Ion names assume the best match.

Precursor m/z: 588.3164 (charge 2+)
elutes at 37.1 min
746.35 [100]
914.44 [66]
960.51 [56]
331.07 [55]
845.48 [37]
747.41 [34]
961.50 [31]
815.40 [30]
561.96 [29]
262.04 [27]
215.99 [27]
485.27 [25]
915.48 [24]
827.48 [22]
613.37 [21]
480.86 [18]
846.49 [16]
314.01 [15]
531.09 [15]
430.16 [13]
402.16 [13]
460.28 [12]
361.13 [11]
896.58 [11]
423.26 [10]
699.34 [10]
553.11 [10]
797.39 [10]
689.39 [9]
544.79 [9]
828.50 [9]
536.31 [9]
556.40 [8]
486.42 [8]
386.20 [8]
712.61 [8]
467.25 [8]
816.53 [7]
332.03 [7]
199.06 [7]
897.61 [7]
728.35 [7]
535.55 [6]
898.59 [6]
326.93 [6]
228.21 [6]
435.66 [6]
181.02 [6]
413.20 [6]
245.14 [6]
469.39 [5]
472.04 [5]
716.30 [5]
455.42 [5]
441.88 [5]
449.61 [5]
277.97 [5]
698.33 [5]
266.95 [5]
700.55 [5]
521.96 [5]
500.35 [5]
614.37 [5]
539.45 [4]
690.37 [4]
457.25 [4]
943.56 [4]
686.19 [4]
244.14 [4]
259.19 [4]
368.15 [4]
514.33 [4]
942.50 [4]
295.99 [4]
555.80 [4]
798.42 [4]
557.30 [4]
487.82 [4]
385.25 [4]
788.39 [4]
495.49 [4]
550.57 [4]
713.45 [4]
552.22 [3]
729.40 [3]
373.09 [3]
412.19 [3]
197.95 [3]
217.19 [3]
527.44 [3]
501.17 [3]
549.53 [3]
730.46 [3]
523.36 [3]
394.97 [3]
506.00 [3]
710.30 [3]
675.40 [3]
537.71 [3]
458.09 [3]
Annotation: 262.04 [y2 +KD] | 361.13 [y3 +V] | 460.28 [y4 +V] | 689.39 [y6 +TK] | 746.35 [y7 +G] | 845.48 [y8 +V] | 423.26 [y8(2+)] | 960.51 [y9 +D] | 480.86 [y9(2+)] | 544.79 [y10(2+) +Q] | 215.99 [b2 +SQ] | 331.07 [b3 +D] | 430.16 [b4 +V] | 716.30 [b7 +GTK] | 815.40 [b8 +V] | 914.44 [b9 +V] | 728.35 [y7-H2O] | 827.48 [y8-H2O] | 942.50 [y9-H2O] | 197.95 [b2-H2O] | 199.06 [b2-NH3] | 314.01 [b3-NH3] | 412.19 [b4-H2O] | 413.20 [b4-NH3] | 698.33 [b7-H2O] | 699.34 [b7-NH3] | 797.39 [b8-H2O] | 402.16 [a4] | 690.37 [y6 iso1] | 747.41 [y7 iso1] | 816.53 [b8 iso1] | 828.50 [y8-H2O iso1] | 846.49 [y8 iso1] | 915.48 [b9 iso1] | 961.50 [y9 iso1]
Suggested sequence: SQDVGTKVVKD
Est. probability: 99%
Could also be: none close
Molecular formula: C49H86N14O19
Monoisotopic mass: 1174.6194 Da
Mass error: -1.0 ppm
Share of listed intensity explained: 65%
Cleavages seen: 8 of 10
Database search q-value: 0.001
Protein match: Small ribosomal subunit protein eS1B (rps102, O94438)
Residues: 235-245
Neutral mass: 1174.618 Da
Peptide ends: one end was not made by the enzyme

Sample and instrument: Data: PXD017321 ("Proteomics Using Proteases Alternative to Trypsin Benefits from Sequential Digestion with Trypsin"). In terms of species, the sample is from Schizosaccharomyces pombe OY26. Experimental condition: strain: oy26; material: whole cell lysate; extract: in-gel digest with GluC. Digest: Glu-C. The mass spectrometer used was LTQ Orbitrap Elite, with CID as the fragmentation method. Fragment masses are of low resolution, good to about 0.5 m/z.